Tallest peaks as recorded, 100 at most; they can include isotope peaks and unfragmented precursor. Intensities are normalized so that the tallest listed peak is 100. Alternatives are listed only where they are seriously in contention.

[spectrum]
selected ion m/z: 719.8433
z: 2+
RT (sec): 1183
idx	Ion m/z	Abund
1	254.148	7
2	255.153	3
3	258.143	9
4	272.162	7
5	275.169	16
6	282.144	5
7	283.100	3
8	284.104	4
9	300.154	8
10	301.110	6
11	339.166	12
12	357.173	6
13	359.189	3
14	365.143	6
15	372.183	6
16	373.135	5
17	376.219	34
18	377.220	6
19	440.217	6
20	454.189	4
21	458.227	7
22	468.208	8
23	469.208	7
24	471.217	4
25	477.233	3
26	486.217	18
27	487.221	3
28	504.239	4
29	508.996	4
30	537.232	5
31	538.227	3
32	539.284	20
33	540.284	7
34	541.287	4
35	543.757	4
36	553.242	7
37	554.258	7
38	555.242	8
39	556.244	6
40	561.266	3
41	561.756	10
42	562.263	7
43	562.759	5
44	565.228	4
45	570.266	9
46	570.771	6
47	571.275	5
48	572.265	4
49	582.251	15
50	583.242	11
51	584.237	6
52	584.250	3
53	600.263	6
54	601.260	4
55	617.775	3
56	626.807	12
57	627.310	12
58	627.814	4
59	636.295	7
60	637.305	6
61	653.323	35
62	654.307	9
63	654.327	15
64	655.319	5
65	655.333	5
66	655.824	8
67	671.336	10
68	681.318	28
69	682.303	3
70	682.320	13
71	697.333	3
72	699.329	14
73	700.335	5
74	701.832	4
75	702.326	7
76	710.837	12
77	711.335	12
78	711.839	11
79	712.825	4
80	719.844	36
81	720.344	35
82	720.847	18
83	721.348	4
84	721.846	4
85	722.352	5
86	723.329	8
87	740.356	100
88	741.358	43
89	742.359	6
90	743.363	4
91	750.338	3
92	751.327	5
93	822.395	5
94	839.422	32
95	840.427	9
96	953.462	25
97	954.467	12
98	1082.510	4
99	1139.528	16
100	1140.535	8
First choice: EGIGENVSNYTQK (0.99)
PTMs: none
Molecular formula: C60H95N17O24
Error: -1.1 ppm
Matched intensity: 83%
Backbone bonds with an ion: 11 of 12
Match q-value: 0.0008
Protein: Seed biotin-containing protein SBP65 (LOC101504303, A0A1S2XET4)
Location: 455-467
Species: Cicer arietinum
Observed mass: 1437.672 Da
Order not shown by the fragments: Q12-K13
Fragment assignments:
* 258.143 = y2-NH3+
* 272.162 = a3+
* 275.169 = y2+
* 282.144 = b3-H2O+
* 283.100 = int GEN-H2O
* 300.154 = b3+
* 301.110 = int GEN
* 339.166 = b4-H2O+
* 357.173 = b4+
* 359.189 = y3-NH3+
* 365.143 = int SNY
* 376.219 = y3+
* 377.220 = y3+ M+1
* 468.208 = b5-H2O+
* 477.233 = y8++
* 486.217 = b5+
* 487.221 = b5+ M+1
* 539.284 = y4+
* 540.284 = y4+ M+1
* 541.287 = y4+ M+2
* 561.266 = y10-H2O++
* 561.756 = y10-NH3++
* 562.263 = y10-NH3++ M+1
* 570.266 = y10++
* 570.771 = y10++ M+1
* 571.275 = y10++ M+2
* 572.265 = a6+
* 582.251 = b6-H2O+
* 583.242 = b6-NH3+
* 584.250 = b6-NH3+ M+1
* 600.263 = b6+
* 626.807 = y11++
* 627.310 = y11++ M+1
* 627.814 = y11++ M+2
* 636.295 = y5-NH3+
* 653.323 = y5+
* 654.327 = y5+ M+1
* 655.319 = y12++
* 655.333 = y5+ M+2
* 655.824 = y12++ M+1
* 671.336 = a7+
* 681.318 = b7-H2O+
* 682.303 = b7-NH3+
* 682.320 = b7-H2O+ M+1
* 699.329 = b7+
* 700.335 = b7+ M+1
* 710.837 = parent-H2O++
* 711.335 = parent-NH3++
* 711.839 = parent-NH3++ M+1
* 719.844 = parent++
* 720.344 = parent++ M+1
* 720.847 = parent++ M+2
* 721.348 = parent++ M+3
* 722.352 = y6-H2O+
* 723.329 = y6-NH3+
* 740.356 = y6+
* 741.358 = y6+ M+1
* 742.359 = y6+ M+2
* 743.363 = y6+ M+3
* 822.395 = y7-NH3+
* 839.422 = y7+
* 840.427 = y7+ M+1
* 953.462 = y8+
* 954.467 = y8+ M+1
* 1082.510 = y9+
* 1139.528 = y10+
* 1140.535 = y10+ M+1

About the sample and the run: The study examines how germination, homogenisation of sprouts and co-incubation of homogenates from different species enhance proteolysis of seed proteins. Peptides released from chickpea, lentil, mung bean and broccoli were profiled in soaked seeds, sprouted seeds, and homogenised sprouts incubated alone or mixed with other species. Instrument = timsTOF Pro.